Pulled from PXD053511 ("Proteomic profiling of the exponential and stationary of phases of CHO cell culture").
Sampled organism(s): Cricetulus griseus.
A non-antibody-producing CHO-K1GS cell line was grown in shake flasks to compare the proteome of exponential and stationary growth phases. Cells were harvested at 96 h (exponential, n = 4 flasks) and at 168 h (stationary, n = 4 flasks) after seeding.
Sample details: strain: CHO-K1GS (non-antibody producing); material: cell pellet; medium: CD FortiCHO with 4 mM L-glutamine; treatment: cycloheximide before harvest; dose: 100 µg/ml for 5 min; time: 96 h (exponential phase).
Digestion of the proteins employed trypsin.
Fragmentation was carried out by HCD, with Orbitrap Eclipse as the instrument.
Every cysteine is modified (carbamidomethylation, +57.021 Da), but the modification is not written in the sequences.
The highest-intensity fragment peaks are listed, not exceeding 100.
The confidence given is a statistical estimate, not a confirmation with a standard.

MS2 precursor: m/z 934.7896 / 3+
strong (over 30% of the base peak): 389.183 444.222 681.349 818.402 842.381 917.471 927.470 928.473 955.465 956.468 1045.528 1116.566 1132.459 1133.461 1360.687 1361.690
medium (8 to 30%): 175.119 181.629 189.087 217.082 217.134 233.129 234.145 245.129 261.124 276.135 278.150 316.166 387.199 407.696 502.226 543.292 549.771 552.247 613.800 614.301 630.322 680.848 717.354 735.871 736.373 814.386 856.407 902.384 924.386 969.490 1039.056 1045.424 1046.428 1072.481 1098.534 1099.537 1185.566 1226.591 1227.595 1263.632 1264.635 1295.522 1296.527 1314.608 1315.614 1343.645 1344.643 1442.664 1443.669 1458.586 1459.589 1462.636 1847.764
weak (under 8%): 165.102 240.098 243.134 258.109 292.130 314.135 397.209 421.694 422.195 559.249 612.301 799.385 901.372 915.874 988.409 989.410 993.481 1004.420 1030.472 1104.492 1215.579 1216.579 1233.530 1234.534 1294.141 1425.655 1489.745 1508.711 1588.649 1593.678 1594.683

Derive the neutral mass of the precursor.
From (m/z − 1.00728) × 3 we get 2801.347 Da.

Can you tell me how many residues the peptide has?
Length: 26 residues.

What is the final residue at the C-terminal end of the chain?
Arginine [R].

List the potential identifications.
#1 SEPVKEEGSELEQPFAQVTSSVGPDR: 99%

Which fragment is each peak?
m/z 175.119: y1
m/z 189.087: a2
m/z 217.082: b2
m/z 314.135: b3
m/z 316.166: PFA internal
m/z 387.199: y3
m/z 444.222: y4
m/z 543.292: y5
m/z 630.322: y6
m/z 680.848: y13++
m/z 681.349: y13++ M+1
m/z 717.354: y7
m/z 735.871: y14-H2O++
m/z 736.373: y14-H2O++ M+1
m/z 799.385: b7
m/z 818.402: y8
m/z 856.407: b8
m/z 917.471: y9
m/z 993.481: y19-H2O++
m/z 1045.528: y10
m/z 1072.481: b10
m/z 1099.537: y11-NH3
m/z 1116.566: y11
m/z 1185.566: b11
m/z 1263.632: y12
m/z 1264.635: y12 M+1
m/z 1314.608: b12
m/z 1315.614: b12 M+1
m/z 1360.687: y13
m/z 1361.690: y13 M+1
m/z 1442.664: b13
m/z 1443.669: b13 M+1
Further peaks fit a co-eluting peptide: TREDGPWIPYQYYSGSCENTYSK, 3+, precursor 934.41. Ions: y2 234.145, y3 397.209, b4 502.226, b5 559.249, y5 612.301, b7 842.381, y7 901.372, b8 955.465, y8 988.409, y9 1045.424, y10 1132.459, b10 1215.579, y11 1295.522, b11 1343.645, y12 1458.586